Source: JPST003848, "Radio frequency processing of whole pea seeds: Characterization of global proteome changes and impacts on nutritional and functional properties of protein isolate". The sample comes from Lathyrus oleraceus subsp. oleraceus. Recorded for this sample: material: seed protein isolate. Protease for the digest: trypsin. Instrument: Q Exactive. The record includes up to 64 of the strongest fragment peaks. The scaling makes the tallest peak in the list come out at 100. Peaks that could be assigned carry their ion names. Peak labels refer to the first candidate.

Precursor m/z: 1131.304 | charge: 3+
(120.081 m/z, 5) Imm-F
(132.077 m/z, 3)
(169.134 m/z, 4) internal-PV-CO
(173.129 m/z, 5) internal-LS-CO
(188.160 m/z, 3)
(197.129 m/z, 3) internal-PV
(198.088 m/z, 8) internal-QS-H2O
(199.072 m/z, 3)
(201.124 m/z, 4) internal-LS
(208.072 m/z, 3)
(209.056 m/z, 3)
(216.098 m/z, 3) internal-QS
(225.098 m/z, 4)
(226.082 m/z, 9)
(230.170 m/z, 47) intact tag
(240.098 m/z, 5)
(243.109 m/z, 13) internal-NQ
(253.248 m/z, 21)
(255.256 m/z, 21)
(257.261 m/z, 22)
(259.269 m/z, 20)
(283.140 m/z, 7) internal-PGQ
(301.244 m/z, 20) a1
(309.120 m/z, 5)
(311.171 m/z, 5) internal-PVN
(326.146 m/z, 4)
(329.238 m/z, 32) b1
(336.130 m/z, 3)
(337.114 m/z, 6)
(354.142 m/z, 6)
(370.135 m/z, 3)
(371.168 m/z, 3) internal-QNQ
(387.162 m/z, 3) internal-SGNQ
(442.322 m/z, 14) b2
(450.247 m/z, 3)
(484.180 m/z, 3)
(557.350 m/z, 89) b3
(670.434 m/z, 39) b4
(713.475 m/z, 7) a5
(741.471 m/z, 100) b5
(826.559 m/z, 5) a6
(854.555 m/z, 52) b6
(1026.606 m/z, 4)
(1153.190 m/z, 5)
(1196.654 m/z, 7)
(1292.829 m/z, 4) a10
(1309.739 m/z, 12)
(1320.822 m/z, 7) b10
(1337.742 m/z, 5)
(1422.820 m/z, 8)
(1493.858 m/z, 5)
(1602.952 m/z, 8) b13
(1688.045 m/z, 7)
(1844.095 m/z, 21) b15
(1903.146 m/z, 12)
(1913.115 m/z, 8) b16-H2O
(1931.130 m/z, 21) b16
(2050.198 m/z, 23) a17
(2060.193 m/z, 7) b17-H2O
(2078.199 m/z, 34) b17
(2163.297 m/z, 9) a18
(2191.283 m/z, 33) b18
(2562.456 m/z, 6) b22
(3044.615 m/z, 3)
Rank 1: [TMT6plex]-VLDLAIPVNRPGQIQSFLLSGNQNQQSIL, probability 45% / [TMT6plex]-VLDLAIPVNRPGQLQSFLLSGNQNQQSIL, probability 45%
The I/L forms fit the peaks equally well.